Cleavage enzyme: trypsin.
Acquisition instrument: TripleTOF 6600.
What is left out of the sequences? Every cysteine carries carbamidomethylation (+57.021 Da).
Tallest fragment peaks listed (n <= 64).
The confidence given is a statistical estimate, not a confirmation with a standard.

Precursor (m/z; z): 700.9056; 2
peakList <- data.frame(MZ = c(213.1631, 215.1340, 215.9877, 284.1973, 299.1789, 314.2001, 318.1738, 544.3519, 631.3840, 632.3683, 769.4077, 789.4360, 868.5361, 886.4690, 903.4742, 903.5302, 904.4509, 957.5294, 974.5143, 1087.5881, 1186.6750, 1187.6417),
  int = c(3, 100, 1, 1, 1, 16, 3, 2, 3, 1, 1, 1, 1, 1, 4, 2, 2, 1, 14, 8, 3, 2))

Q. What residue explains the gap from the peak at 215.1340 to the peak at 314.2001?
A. The step is 99.0661; valine (V) has residue mass 99.0684 and matches it.

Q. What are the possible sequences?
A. TIVLANSASLINGK (99%)

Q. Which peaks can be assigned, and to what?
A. b2 (215.1340) | internal VLA (284.1973) | b3 (314.2001) | y3 (318.1738) | y5 (544.3519) | y6 (631.3840) | y8 (789.4360) | y9-NH3 (886.4690) | y9 (903.4742) | y10-NH3 (957.5294) | y10 (974.5143) | y11 (1087.5881) | y12 (1186.6750)

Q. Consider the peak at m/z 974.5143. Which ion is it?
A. The annotation at m/z 974.5143 is y10, which stands for the last 10 residues (ANSASLINGK), charge 1+.

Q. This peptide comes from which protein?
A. Multicopper oxidase, type 1 (COLO4_11344, A0A1R3K4R6), residues 349 to 362.

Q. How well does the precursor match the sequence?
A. Calc. m/z 700.9090, error -4.9 ppm.